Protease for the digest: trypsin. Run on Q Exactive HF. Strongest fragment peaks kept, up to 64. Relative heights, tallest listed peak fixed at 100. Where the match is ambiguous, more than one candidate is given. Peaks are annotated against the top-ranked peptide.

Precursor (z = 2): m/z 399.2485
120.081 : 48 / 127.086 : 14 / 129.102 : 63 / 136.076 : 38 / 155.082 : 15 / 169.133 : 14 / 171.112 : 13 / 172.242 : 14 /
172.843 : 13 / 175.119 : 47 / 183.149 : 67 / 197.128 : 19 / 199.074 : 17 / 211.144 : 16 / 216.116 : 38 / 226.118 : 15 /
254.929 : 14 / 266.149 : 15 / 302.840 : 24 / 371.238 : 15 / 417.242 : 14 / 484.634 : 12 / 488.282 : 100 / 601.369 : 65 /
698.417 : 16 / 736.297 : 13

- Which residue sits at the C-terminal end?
  Residue: arginine (R).

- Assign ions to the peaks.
  175.119 (y1 +R) | 417.242 (y3 +LE) | 488.282 (y4 +A) | 601.369 (y5 +I) | 698.417 (y6 +P) | 197.128 (b2 +VP) | 169.133 (a2)

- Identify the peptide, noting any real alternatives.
  VPIALER
Probability: 99%
Lower-ranked matches: nothing close

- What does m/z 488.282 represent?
  The peak at m/z 488.282 belongs to y4, i.e. the last 4 residues (ALER), charge 1+.

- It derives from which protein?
  Acetyl-CoA acetyltransferase erg10A, mitochondrial (erg10A, Q4WLA8, Aspergillus fumigatus), residues 335 to 341; number of other genes with the same peptide: 8.

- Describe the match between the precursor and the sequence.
  Calculated m/z 399.2476 implies an error of +2.2 ppm.

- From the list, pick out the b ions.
  b2.